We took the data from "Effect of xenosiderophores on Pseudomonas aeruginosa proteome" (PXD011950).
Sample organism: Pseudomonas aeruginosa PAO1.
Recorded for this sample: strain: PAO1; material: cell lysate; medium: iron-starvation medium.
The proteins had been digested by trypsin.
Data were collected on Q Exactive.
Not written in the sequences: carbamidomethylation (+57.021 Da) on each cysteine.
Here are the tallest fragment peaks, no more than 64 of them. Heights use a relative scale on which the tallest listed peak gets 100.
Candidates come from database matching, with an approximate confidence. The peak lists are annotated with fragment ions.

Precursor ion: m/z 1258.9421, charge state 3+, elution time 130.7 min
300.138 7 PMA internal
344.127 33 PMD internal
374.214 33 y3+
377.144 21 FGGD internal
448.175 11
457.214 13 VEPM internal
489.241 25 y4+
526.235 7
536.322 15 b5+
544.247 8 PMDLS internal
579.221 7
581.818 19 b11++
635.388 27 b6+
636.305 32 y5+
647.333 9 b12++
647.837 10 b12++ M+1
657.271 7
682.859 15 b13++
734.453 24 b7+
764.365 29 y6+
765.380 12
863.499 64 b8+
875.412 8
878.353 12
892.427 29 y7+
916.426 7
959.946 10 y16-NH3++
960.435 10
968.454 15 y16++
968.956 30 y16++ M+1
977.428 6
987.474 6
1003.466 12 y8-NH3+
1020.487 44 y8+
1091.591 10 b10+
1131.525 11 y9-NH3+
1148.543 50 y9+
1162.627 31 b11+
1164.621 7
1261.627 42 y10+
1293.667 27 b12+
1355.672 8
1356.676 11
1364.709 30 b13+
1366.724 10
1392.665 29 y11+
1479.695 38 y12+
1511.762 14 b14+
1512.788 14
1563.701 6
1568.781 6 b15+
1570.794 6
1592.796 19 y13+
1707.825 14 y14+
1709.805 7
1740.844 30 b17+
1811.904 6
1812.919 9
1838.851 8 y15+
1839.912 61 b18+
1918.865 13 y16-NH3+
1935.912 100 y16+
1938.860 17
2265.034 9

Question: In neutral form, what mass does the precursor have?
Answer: Neutral mass = 3 × (m/z − 1.00728) = 3773.804 Da.

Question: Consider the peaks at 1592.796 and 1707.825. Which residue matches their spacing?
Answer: Taking the difference yields 115.029, in agreement with aspartate (D), residue mass 115.027.

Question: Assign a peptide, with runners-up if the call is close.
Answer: LSVVHVVEPMAMAFGGDVPMDLSMLQQQQFDQAR 99%

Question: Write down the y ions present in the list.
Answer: y3, y4, y5, y6, y7, y8, y9, y10, y11, y12, y13, y14, y15 and y16.